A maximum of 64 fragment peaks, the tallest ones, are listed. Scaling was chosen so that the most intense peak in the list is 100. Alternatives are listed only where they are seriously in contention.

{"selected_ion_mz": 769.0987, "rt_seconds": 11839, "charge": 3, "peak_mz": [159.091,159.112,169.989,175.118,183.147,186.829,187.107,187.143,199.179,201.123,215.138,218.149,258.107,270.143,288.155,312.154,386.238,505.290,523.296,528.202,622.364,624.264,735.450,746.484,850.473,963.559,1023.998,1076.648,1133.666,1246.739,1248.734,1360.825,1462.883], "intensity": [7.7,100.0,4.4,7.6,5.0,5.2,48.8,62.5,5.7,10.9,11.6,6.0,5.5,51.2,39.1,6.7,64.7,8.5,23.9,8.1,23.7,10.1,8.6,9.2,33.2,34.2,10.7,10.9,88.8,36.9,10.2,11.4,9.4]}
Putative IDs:
- VVISNDGATIMKLLDIVHPAAK, 90%
Mass error: -5.8 ppm | Explained intensity: 28% | Bond coverage: 8 of 21 | Observed mass: 2304.274 Da | Residues whose order the peaks leave open: V1-K12, P19-A20, A21-K22
Matched peaks: 201.123: y2-NH3, 218.149: y2, 386.238: y4, 523.296: y5, 622.364: y6, 735.450: y7, 850.473: y8, 963.559: y9, 1076.648: y10

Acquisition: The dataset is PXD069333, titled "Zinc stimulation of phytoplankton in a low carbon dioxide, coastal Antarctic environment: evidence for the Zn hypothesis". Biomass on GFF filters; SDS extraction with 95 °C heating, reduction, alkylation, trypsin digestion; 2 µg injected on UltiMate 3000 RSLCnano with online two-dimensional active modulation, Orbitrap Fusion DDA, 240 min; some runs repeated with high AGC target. Sample conditions: organism: marine phytoplankton community (marine metagenome); material: seawater particulate biomass on GFF filter; setting: coastal Antarctic surface ocean, shipboard incubation; treatment: iron. The proteins had been digested by trypsin. Mass spectrometer used: Orbitrap Fusion.